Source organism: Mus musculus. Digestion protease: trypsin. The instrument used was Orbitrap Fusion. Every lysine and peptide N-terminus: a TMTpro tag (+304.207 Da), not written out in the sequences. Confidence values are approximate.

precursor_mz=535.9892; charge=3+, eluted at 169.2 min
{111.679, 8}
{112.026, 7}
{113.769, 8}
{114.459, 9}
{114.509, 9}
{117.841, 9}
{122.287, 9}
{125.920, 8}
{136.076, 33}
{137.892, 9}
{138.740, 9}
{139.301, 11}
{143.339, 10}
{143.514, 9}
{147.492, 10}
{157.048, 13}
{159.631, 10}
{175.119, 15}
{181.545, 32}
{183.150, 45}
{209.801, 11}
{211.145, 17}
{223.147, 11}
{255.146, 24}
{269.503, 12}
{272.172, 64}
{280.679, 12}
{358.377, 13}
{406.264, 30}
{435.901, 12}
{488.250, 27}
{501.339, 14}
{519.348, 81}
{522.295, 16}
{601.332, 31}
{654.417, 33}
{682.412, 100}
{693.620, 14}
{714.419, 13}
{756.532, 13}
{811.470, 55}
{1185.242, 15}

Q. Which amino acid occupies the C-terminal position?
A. Arginine, symbol R.

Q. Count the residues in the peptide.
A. 11 residues long.

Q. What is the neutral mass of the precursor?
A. Neutral mass = 3 × (m/z − 1.00728) = 1604.946 Da.

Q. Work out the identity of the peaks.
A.
| m/z | ion |
|---|---|
| 175.12 | y1+ |
| 272.17 | y2+ |
| 488.25 | y4+ |
| 601.33 | y5+ |
| 714.42 | y6+ |
| 811.47 | y7+ |
| 406.26 | b1+ |
| 519.35 | b2+ |
| 682.41 | b3+ |
| 255.15 | y2-NH3+ |
| 501.34 | b2-H2O+ |
| 654.42 | a3+ |
| 183.15 | internal-IP-CO |
| 211.15 | internal-IP |
| 136.08 | immonium Y |

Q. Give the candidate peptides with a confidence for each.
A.
  TLYIPILSEPR (99%)

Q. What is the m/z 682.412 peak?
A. The signal at m/z 682.412 is annotated b3+: the first 3 residues (TLY), charge 1+.